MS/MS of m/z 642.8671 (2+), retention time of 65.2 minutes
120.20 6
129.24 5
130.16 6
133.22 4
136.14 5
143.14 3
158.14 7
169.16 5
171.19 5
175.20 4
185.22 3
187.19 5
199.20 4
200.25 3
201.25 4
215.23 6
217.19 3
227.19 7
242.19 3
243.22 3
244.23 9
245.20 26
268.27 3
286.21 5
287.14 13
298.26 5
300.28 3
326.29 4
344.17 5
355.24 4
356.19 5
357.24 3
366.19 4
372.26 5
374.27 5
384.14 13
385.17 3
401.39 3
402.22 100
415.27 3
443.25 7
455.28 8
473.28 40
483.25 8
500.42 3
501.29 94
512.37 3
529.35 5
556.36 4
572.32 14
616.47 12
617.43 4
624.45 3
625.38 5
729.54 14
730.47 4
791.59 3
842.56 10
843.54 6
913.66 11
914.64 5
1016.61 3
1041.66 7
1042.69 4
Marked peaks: [(175.20, "y1"), (529.35, "y5"), (616.47, "y6"), (729.54, "y7"), (842.56, "y8"), (913.66, "y9"), (1041.66, "y10"), (244.23, "b2"), (372.26, "b3"), (443.25, "b4"), (556.36, "b5"), (158.14, "y1-NH3"), (215.23, "y2-NH3"), (227.19, "b2-NH3"), (355.24, "b3-NH3"), (344.17, "a3"), (415.27, "a4"), (617.43, "y6 iso1"), (730.47, "y7 iso1"), (843.54, "y8 iso1"), (914.64, "y9 iso1"), (1042.69, "y10 iso1")]
Top hit: DQQALISALIGR (confidence 0.99)
Precursor error: -0.1 ppm
Cleavages seen: 7 of 11
Organism: Exaiptasia diaphana
Neutral mass: 1283.720 Da

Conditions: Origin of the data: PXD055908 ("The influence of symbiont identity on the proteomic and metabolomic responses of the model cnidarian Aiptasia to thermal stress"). Organism(s): Exaiptasia diaphana. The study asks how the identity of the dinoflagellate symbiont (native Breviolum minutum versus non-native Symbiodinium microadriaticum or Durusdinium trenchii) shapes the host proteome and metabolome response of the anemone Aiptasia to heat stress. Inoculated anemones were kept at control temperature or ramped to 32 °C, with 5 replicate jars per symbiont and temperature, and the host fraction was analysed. The proteins underwent trypsin digestion. Instrument used: Orbitrap Fusion Lumos. Fragmentation used: HCD. Fragment m/z values are accurate only to about 0.5.